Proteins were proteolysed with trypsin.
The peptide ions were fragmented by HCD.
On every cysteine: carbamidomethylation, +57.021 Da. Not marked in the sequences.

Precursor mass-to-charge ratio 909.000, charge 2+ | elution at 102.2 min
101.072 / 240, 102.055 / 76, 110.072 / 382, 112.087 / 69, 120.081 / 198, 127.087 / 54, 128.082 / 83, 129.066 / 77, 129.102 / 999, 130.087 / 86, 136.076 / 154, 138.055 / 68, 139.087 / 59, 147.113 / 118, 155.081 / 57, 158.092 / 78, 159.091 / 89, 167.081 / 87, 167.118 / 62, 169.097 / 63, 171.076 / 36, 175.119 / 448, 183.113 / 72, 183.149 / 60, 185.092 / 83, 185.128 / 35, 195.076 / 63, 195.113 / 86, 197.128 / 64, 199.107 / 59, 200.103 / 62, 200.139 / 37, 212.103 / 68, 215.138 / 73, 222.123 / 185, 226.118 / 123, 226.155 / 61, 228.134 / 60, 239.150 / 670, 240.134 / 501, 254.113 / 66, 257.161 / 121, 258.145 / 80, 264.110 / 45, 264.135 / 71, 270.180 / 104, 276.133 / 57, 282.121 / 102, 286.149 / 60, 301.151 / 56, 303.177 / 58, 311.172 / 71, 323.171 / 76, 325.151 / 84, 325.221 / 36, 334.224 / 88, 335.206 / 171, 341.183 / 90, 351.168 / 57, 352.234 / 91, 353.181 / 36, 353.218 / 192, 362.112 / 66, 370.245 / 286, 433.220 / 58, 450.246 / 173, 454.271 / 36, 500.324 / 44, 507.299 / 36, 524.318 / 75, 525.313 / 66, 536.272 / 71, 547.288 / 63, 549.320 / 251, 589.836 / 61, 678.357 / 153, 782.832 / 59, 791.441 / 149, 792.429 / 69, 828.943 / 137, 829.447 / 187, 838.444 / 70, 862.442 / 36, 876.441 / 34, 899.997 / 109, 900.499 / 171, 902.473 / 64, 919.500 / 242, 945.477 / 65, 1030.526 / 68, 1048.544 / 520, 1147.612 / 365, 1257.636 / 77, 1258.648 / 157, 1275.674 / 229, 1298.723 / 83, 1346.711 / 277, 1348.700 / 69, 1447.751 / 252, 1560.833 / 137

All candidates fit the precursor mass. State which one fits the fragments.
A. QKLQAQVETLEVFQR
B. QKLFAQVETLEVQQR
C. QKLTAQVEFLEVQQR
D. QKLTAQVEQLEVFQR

D, QKLTAQVEQLEVFQR. Matching the b and y ions to the spectrum gives 10 for A, 6 for B, 11 for C and 15 for D.

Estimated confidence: 99%
Annotated peaks: 175.119: y(1); 303.177: y(2); 450.246: y(3); 549.320: y(4); 678.357: y(5); 791.441: y(6); 919.500: y(7); 1048.544: y(8); 1147.612: y(9); 1275.674: y(10); 1346.711: y(11); 1447.751: y(12); 1560.833: y(13); 257.161: b(2); 370.245: b(3); 158.092: y(1)-NH3; 286.149: y(2)-NH3; 433.220: y(3)-NH3; 902.473: y(7)-NH3; 1030.526: y(8)-H2O; 1258.648: y(10)-NH3; 239.150: b(2)-H2O; 240.134: b(2)-NH3; 352.234: b(3)-H2O; 353.218: b(3)-NH3; 454.271: b(4)-NH3; 524.318: b(5)-H2O; 101.072: a(1); 899.997: parent-H2O++; 197.128: internal LT-H2O; 200.103: internal AQ; 200.139: internal QV-CO; 215.138: internal LT; 228.134: internal QV; 276.133: internal FQ; 301.151: internal TAQ; 102.055: imm(E); 112.087: imm(R-NH3); 120.081: imm(F); 900.499: parent-H2O++ isotope